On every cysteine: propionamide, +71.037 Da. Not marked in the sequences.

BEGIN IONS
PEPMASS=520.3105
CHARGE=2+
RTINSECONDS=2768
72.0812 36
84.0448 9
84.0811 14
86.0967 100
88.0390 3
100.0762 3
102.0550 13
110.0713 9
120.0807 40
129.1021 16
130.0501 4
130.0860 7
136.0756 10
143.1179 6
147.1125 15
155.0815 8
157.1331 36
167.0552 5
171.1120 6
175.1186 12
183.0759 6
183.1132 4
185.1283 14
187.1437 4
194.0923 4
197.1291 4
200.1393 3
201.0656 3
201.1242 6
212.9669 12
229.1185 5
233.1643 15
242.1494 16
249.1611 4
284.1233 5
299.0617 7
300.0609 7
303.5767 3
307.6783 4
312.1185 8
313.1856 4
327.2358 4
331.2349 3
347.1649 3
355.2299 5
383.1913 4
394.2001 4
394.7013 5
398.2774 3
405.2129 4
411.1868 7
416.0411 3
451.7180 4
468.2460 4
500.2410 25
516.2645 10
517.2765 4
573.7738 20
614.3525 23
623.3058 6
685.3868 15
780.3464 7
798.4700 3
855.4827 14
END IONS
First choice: ALGLAPGELAK - 99%
Elemental formula: C47H82N12O14
Theoretical neutral mass: 1038.6073 Da
Precursor error: -0.9 ppm
Matched intensity: 47%
Precursor neutral mass: 1038.606 Da
Interpreted peaks:
ion	m/z
y1	147.11
y3	331.23
y6	614.35
y6++	307.68
y7	685.39
y8	798.47
b2	185.13
b3	242.15
b4	355.23
y1-H2O	129.10
y1-NH3	130.09
y2-H2O	200.14
y2-NH3	201.12
a2	157.13
a4	327.24
internal PGE	284.12
internal PGELA	468.25
imm(E-H2O)	84.04
imm(K-NH3)	84.08
imm(L/I)	86.10
imm(E)	102.06

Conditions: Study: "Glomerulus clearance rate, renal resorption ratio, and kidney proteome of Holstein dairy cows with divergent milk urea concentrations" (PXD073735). The sample analysed here came from Bos taurus. Experimental condition: strain: German Holstein; material: kidney cortex and medulla; medium: total mixed ration, 15% crude protein. Proteolysis: trypsin. MS/MS acquired on Q Exactive HF.